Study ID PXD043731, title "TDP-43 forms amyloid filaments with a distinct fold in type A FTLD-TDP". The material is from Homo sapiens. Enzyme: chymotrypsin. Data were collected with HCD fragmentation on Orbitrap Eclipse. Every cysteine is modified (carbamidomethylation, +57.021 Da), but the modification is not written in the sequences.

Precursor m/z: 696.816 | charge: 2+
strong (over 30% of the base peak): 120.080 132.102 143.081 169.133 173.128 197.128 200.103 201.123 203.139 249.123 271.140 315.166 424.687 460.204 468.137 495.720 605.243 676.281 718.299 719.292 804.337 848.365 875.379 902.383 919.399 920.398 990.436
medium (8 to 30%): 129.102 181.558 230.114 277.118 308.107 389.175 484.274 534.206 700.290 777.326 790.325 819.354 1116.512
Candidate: FEPVTTPCGHTF (90%)
Mods: only the fixed ones | Molecular formula: C63H89N15O19S | Theoretical neutral mass: 1391.6180 Da | Intensity explained: 22% | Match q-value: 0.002 | Source protein: LON peptidase N-terminal domain and RING finger protein 2 (LONRF2, Q1L5Z9) | Precursor neutral mass: 1391.617 Da | Stretches of unproven order: F1-E2, P3-V4, P7-F12
Annotation: 120.080 = immonium F | 249.123 = a_2 | 277.118 = b_2 | 700.290 = y_6-H2O | 718.299 = y_6 | 819.354 = y_7 | 902.383 = y_8-H2O | 920.398 = y_8 | 1116.512 = y_10